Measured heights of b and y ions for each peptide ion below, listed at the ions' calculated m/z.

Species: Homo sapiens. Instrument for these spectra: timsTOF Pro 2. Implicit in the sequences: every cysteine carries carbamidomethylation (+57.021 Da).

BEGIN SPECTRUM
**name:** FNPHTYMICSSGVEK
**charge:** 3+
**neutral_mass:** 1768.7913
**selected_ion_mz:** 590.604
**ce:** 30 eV
{383.6736, 81} "y_7²⁺"
{432.2453, 70} "y_4"
{519.2773, 78} "y_5"
{597.2780, 29} "b_5"
{606.3093, 57} "y_6"
{760.3413, 58} "b_6"
{766.3400, 100} "y_7"
{879.4241, 43} "y_8"
{891.3818, 57} "b_7"
{1004.4658, 38} "b_8"
{1010.4645, 87} "y_9"
END SPECTRUM

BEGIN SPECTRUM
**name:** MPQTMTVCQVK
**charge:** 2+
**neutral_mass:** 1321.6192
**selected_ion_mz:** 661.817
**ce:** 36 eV
{357.1591, 16} "b_3"
{458.2068, 100} "b_4"
{534.2704, 41} "y_4"
{589.2473, 46} "b_5"
{633.3389, 6} "y_5"
{734.3865, 87} "y_6"
{865.4270, 37} "y_7"
{966.4747, 64} "y_8"
{1077.4526, 91} "b_9"
{1094.5333, 60} "y_9"
{1176.5210, 59} "b_10"
{1191.5861, 49} "y_10"
END SPECTRUM

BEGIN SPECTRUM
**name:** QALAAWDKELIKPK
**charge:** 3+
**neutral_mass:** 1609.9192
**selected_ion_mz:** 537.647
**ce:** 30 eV
{244.1656, 46} "y_2"
{372.2605, 38} "y_3"
{428.2867, 59} "y_7²⁺"
{485.3446, 29} "y_4"
{578.8398, 56} "y_9²⁺"
{598.4286, 77} "y_5"
{614.3585, 100} "y_10²⁺"
{641.3406, 25} "b_6"
{649.8770, 43} "y_11²⁺"
{706.4190, 64} "y_12²⁺"
{727.4713, 50} "y_6"
{741.9376, 26} "y_13²⁺"
{855.5662, 44} "y_7"
{970.5931, 29} "y_8"
{1126.5891, 23} "b_10"
END SPECTRUM

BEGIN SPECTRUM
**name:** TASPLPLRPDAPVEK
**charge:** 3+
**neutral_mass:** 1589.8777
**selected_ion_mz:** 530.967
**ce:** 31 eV
{260.1241, 56} "b_3"
{456.2509, 50} "y_8²⁺"
{472.2766, 41} "y_4"
{543.3137, 45} "y_5"
{561.3193, 100} "y_10²⁺"
{567.3137, 24} "b_6"
{617.8613, 50} "y_11²⁺"
{666.3877, 77} "y_12²⁺"
{680.3978, 17} "b_7"
{709.9037, 41} "y_13²⁺"
{745.4223, 25} "y_14²⁺"
{755.3934, 38} "y_7"
{911.4945, 12} "y_8"
{1121.6313, 54} "y_10"
END SPECTRUM

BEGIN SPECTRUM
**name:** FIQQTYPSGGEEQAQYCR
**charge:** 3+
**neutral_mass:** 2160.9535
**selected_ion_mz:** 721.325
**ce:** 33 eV
{335.1496, 44} "y_2"
{389.2183, 100} "b_3"
{498.2129, 48} "y_3"
{517.2769, 61} "b_4"
{618.3246, 60} "b_5"
{626.2715, 88} "y_4"
{691.2937, 68} "y_12²⁺"
{697.3086, 51} "y_5"
{772.8254, 51} "y_13²⁺"
{781.3879, 75} "b_6"
{825.3672, 67} "y_6"
{951.4078, 48} "y_16²⁺"
{954.4098, 53} "y_7"
{1079.5156, 21} "b_10"
END SPECTRUM